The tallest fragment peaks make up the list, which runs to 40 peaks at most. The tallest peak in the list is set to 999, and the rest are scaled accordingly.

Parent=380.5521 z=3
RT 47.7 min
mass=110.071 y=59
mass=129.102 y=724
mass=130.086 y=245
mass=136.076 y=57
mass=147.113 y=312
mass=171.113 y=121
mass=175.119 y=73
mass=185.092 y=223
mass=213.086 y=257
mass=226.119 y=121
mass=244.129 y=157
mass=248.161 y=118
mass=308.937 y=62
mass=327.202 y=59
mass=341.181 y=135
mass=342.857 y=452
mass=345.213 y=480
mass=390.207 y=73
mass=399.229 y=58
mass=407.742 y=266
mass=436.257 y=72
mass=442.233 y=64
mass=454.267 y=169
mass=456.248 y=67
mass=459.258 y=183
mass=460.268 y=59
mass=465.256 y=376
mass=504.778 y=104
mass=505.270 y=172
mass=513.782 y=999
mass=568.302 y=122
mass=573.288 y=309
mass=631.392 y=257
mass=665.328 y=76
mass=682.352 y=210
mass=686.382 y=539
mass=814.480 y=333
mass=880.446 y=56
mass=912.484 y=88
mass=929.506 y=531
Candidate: LPDKINNPTK
How sure: almost certain, 99%
Runners-up: none close
Molecular formula: C50H86N14O16 | Calculated monoisotopic mass: 1138.6346 Da | Precursor error: -0.1 ppm | Intensity explained: 84% | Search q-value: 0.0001 | Protein match: Large ribosomal subunit protein mL44 (MRPL3, P36516) | Protein positions: 127-136 | Species: Saccharomyces cerevisiae | Observed mass: 1138.634 Da | Residues the ladder does not order: I5-N6
Peak identities:
mass=110.071 y=59 annotation=none
mass=129.102 y=724 annotation=y1-H2O
mass=130.086 y=245 annotation=y1-NH3
mass=136.076 y=57 annotation=none
mass=147.113 y=312 annotation=y1
mass=171.113 y=121 annotation=none
mass=175.119 y=73 annotation=none
mass=185.092 y=223 annotation=internal-PD-CO
mass=213.086 y=257 annotation=internal-PD
mass=226.119 y=121 annotation=none
mass=244.129 y=157 annotation=internal-DK
mass=248.161 y=118 annotation=y2
mass=308.937 y=62 annotation=none
mass=327.202 y=59 annotation=y3-H2O
mass=341.181 y=135 annotation=internal-PDK
mass=342.857 y=452 annotation=y9 3+
mass=345.213 y=480 annotation=y3
mass=390.207 y=73 annotation=none
mass=399.229 y=58 annotation=y7-NH3 2+
mass=407.742 y=266 annotation=y7 2+
mass=436.257 y=72 annotation=b4-H2O
mass=442.233 y=64 annotation=y4-NH3
mass=454.267 y=169 annotation=b4
mass=456.248 y=67 annotation=y8-H2O 2+
mass=459.258 y=183 annotation=y4
mass=460.268 y=59 annotation=none
mass=465.256 y=376 annotation=y8 2+
mass=504.778 y=104 annotation=y9-H2O 2+
mass=505.270 y=172 annotation=y9-NH3 2+
mass=513.782 y=999 annotation=y9 2+
mass=568.302 y=122 annotation=none
mass=573.288 y=309 annotation=none
mass=631.392 y=257 annotation=none
mass=665.328 y=76 annotation=none
mass=682.352 y=210 annotation=internal-PDKINN
mass=686.382 y=539 annotation=y6
mass=814.480 y=333 annotation=y7
mass=880.446 y=56 annotation=none
mass=912.484 y=88 annotation=y8-NH3
mass=929.506 y=531 annotation=y8

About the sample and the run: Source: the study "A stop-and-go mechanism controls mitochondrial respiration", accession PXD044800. The sample analysed here came from Saccharomyces cerevisiae. Conditions of this sample: material: mitochondria. Proteins were proteolysed with trypsin. Source instrument: Orbitrap Exploris 480.